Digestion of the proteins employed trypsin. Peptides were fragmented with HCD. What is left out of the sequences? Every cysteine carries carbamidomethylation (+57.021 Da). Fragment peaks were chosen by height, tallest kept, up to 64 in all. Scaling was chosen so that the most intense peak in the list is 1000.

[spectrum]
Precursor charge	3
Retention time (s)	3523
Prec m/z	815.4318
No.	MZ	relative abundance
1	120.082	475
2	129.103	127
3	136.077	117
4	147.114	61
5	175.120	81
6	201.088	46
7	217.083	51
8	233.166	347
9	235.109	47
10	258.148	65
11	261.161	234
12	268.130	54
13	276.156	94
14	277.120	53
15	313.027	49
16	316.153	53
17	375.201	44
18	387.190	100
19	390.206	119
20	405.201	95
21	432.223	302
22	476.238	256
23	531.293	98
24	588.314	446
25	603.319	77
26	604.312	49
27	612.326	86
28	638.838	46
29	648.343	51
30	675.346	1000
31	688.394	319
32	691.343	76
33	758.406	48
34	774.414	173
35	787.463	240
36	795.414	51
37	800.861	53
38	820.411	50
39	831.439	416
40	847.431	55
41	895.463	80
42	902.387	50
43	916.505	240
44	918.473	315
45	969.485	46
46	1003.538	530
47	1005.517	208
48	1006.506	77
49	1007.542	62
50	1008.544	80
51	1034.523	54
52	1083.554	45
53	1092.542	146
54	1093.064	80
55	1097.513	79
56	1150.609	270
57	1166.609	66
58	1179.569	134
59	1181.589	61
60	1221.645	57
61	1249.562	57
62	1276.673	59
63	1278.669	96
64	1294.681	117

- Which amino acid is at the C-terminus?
  Residue: lysine (K).

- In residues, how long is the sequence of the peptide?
  The peptide is 22 residues long.

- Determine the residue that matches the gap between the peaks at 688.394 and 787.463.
  Taking the difference yields 99.069, in agreement with valine (V), residue mass 99.068.

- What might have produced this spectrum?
  * IFEFKETLGTGAFSEVVLAEEK 0.99

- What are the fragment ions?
  147.114 [y1], 276.156 [y2], 405.201 [y3], 476.238 [y4], 688.394 [y6], 787.463 [y7], 916.505 [y8], 1003.538 [y9], 1150.609 [y10], 1221.645 [y11], 1278.669 [y12], 261.161 [b2], 390.206 [b3], 895.463 [b7], 1008.544 [b8], 1166.609 [b10], 612.326 [b11²⁺], 1294.681 [b12], 129.103 [y1-H2O], 258.148 [y2-H2O], 387.190 [y3-H2O], 1083.554 [y20-H2O²⁺], 648.343 [b5-NH3], 603.319 [b11-H2O²⁺], 1276.673 [b12-H2O], 638.838 [b12-H2O²⁺], 820.411 [b15-H2O²⁺], 233.166 [a2], 201.088 [int AE], 217.083 [int SE], 235.109 [int FS], 277.120 [int FE], 316.153 [int SEV], 120.082 [imm. F]

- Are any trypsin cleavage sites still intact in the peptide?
  Yes; the enzyme missed 1, after K5.

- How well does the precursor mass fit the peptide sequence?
  Calculated m/z: 815.4247; error: +8.7 ppm.

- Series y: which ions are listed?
  y1, y2, y3, y4, y6, y7, y8, y9, y10, y11 and y12.

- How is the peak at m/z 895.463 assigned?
  Ion b7 is the peak at m/z 895.463: the first 7 residues (IFEFKET), charge 1+.